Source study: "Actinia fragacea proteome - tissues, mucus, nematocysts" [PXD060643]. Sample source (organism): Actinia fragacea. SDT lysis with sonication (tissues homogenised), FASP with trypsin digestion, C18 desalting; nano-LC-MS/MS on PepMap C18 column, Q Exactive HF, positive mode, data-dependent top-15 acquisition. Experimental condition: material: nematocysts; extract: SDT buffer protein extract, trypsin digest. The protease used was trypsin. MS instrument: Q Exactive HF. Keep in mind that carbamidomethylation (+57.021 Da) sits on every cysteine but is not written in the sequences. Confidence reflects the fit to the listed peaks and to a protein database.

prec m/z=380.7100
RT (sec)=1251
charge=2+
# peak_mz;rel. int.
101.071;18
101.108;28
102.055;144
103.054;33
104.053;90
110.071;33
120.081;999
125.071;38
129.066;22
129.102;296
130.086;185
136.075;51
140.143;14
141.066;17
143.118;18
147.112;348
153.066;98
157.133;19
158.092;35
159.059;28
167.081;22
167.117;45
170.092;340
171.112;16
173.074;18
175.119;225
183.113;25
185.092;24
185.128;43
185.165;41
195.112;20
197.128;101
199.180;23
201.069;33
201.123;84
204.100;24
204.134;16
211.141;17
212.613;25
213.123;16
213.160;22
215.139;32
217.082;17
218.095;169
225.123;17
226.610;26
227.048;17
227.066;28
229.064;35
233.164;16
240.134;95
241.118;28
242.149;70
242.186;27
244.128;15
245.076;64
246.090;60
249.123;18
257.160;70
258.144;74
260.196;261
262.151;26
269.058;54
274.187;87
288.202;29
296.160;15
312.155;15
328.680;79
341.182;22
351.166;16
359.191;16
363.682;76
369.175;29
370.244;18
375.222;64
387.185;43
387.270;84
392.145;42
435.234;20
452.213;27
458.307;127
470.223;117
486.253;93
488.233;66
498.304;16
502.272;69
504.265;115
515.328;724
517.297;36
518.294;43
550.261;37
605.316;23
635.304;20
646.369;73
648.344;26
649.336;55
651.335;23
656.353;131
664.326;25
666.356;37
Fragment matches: 104.053 -> imm(M) | 158.092 -> y_1-NH3 | 175.119 -> y_1 | 218.095 -> a_2 | 229.064 -> b_2-NH3 | 242.149 -> internal GAI | 246.090 -> b_2 | 257.160 -> y_2-NH3 | 274.187 -> y_2 | 370.244 -> y_3-NH3 | 387.270 -> y_3 | 458.307 -> y_4 | 498.304 -> y_5-NH3 | 515.328 -> y_5 | 646.369 -> y_6
Candidate peptides: {"NMGAIVR": 0.99}
Chemical formula: C31H57N11O9S | Intensity explained: 25% | Backbone bonds with an ion: 6 of 6 | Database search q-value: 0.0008